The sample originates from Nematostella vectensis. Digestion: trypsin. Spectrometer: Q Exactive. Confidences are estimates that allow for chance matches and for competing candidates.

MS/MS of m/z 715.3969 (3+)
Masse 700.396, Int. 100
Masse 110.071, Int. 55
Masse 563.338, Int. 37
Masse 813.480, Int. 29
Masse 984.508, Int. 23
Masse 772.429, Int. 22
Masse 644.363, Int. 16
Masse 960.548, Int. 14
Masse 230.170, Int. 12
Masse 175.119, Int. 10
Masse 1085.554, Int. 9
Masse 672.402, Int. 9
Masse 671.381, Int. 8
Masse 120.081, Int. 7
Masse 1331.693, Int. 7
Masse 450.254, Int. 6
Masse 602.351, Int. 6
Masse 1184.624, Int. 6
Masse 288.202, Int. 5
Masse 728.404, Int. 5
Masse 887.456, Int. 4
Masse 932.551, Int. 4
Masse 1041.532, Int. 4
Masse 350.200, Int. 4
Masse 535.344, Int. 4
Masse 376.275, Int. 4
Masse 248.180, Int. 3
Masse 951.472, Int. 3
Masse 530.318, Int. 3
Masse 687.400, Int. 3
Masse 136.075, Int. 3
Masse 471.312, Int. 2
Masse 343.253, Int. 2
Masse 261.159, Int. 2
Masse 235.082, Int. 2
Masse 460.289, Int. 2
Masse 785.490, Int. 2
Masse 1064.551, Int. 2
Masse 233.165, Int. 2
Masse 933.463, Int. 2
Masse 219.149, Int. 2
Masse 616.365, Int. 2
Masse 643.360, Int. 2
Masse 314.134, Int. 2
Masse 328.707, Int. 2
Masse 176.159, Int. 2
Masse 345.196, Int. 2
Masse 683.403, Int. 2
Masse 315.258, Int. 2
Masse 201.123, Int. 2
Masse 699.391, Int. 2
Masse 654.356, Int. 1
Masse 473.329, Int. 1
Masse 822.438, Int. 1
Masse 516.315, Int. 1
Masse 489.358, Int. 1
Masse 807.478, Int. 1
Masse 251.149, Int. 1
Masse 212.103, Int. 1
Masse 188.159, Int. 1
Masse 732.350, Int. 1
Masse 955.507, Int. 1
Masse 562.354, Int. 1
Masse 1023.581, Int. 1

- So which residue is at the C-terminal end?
  Arginine, R.

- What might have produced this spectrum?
  [+229.1629]-GYLHIFVTPDTPNSVVR
Posterior probability: 99%

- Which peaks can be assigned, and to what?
  110.071 is immonium H, 120.081 is immonium F, 136.075 is immonium Y, 175.119 is y1, 201.123 is internal VT, 212.103 is internal PN, 230.170 is intact tag, 233.165 is internal IF-CO, 251.149 is internal LH, 261.159 is internal IF, 314.134 is internal TPD, 450.254 is b2, 460.289 is y4, 535.344 is a3, 563.338 is b3, 654.356 is y6-NH3, 671.381 is y6, 672.402 is a4, 700.396 is b4, 772.429 is y7, 785.490 is a5, 813.480 is b5, 887.456 is y8, 932.551 is a6, 960.548 is b6, 984.508 is y9, 1085.554 is y10, 1184.624 is y11, 1331.693 is y12

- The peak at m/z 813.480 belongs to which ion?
  Ion b5 is the peak at m/z 813.480: the first 5 residues (GYLHI), charge 1+.

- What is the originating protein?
  Uncharacterized protein (NEMVEDRAFT_v1g241481, A7RY46), residues 243 to 259.

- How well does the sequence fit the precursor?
  From the calculated m/z, 715.3949, an error of +2.8 ppm follows.